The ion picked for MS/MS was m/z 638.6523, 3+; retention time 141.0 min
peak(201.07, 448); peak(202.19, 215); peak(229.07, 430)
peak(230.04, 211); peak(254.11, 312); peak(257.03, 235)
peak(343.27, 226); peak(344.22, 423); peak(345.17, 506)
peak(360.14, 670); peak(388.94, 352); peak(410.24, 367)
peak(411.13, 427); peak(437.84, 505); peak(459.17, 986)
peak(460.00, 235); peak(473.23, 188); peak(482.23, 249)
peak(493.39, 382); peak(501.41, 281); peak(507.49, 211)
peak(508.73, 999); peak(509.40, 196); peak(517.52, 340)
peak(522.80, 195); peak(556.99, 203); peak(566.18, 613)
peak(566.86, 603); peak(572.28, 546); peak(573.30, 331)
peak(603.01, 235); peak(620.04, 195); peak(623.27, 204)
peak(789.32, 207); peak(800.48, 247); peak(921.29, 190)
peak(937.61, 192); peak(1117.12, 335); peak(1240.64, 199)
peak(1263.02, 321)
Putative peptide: RPS(+79.97)SVLS(+79.97)LNDLLVGQR, tentative, 50%; else RPSS(+79.97)VLS(+79.97)LNDLLVGQR, tentative, 45%
The doubt is over which residue is modified.
Taxon: Saccharomyces cerevisiae
Explained peaks for the leading candidate: b2 (254.11) | y3 (360.14) | b4-H3PO4 (410.24) | y4 (459.17) | y4 isotope (460.00) | b9-H3PO4 2+ (508.73) | b10-H3PO4 2+ (566.18) | y5 (572.28) | b11-H3PO4 2+ (623.27) | b7-H3PO4 (789.32) | y7 (800.48)

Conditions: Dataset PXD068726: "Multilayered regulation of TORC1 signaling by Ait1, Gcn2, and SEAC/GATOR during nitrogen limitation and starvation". The sample comes from Saccharomyces cerevisiae. Cleaved with trypsin. Data were collected on Orbitrap Fusion Lumos. Fragment m/z values are accurate only to about 0.5.